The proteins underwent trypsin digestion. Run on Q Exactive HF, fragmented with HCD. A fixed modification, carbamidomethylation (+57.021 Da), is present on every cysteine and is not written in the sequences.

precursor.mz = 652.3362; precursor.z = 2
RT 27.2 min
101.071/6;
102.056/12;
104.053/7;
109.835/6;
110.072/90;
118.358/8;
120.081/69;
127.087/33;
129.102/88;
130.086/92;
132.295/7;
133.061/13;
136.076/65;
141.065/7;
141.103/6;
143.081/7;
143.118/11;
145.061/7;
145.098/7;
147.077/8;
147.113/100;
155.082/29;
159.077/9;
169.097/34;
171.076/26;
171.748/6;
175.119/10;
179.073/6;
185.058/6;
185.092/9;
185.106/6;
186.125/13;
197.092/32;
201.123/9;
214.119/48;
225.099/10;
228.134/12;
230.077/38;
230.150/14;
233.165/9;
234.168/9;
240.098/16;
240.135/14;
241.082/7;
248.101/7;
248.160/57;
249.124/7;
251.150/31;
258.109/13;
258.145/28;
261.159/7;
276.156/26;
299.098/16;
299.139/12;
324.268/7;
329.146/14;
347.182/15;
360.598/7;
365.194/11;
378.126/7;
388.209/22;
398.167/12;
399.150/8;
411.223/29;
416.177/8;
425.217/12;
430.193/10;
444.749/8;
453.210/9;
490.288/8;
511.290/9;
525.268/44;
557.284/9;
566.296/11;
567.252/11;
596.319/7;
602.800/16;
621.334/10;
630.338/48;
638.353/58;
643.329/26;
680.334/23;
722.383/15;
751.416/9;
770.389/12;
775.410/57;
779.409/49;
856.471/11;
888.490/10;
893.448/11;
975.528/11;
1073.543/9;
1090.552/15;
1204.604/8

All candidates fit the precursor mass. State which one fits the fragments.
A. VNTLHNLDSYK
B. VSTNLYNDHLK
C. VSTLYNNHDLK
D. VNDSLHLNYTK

D, namely VNDSLHLNYTK. b and y ions matched in the spectrum: 5 for A, 3 for B, 3 for C and 18 for D.

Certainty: very high, 99%
Matched peaks: 147.113: y1; 248.160: y2; 411.223: y3; 525.268: y4; 638.353: y5; 775.410: y6; 388.209: y6^2; 888.490: y7; 444.749: y7^2; 975.528: y8; 1090.552: y9; 1204.604: y10; 602.800: y10^2; 214.119: b2; 329.146: b3; 416.177: b4; 779.409: b7; 893.448: b8; 129.102: y1-H2O; 130.086: y1-NH3; 230.150: y2-H2O; 197.092: b2-NH3; 398.167: b4-H2O; 399.150: b4-NH3; 186.125: a2; 643.329: precursor-H2O^2; 201.123: internal SL; 228.134: internal LN; 230.077: internal ND; 251.150: internal LH; 365.194: internal HLN; 430.193: internal NDSL; 453.210: internal DSLH; 110.072: H immonium; 136.076: Y immonium